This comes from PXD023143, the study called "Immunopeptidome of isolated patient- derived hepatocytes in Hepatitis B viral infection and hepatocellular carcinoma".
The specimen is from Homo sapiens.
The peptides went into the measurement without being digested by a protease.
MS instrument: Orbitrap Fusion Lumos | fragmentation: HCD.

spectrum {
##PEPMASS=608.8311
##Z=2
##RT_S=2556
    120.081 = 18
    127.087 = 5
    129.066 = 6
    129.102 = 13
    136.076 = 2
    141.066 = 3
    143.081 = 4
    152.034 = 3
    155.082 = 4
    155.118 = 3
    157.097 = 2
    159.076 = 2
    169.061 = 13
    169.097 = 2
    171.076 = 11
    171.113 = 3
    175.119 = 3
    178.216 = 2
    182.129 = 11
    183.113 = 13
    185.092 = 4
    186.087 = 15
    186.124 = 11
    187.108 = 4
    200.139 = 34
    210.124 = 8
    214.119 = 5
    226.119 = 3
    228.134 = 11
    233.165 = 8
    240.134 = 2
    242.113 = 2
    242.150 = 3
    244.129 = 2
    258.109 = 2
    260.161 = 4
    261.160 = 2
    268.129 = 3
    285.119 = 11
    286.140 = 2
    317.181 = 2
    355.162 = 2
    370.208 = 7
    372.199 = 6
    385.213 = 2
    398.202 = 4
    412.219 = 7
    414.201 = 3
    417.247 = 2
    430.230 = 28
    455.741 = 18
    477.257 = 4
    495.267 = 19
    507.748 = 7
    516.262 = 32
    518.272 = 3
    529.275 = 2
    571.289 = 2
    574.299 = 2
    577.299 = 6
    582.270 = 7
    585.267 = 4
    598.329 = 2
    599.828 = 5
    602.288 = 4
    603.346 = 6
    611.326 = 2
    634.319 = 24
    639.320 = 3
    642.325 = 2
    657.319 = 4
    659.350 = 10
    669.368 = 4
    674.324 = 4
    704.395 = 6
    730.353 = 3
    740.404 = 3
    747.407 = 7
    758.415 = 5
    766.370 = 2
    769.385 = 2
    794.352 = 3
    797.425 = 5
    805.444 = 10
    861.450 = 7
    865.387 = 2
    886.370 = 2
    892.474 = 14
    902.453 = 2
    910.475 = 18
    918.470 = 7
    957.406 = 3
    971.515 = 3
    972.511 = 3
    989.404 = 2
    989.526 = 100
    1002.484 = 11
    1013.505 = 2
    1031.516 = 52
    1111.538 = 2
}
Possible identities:
1. QVPSTTSVIER, 0.99
Modified residues: none | Formula: C51H89N15O19 | Precursor mass error: +1.4 ppm | Matched intensity: 30% | Protein's organism: Homo sapiens | Residues whose order the peaks leave open: Q1-V2, S7-V8, I9-E10
Labelled peaks:
- y1, 175.12
- a2, 200.14
- b2-H2O, 210.12
- b2, 228.13
- PST-H2O internal, 268.13
- PST internal, 286.14
- b4, 412.22
- y3, 417.25
- y9^2, 495.27
- prec-H2O^2, 599.83
- y5, 603.35
- y6, 704.40
- y7, 805.44
- y8, 892.47
- y9-H2O, 971.52
- y9-H2O+i, 972.51
- y9, 989.53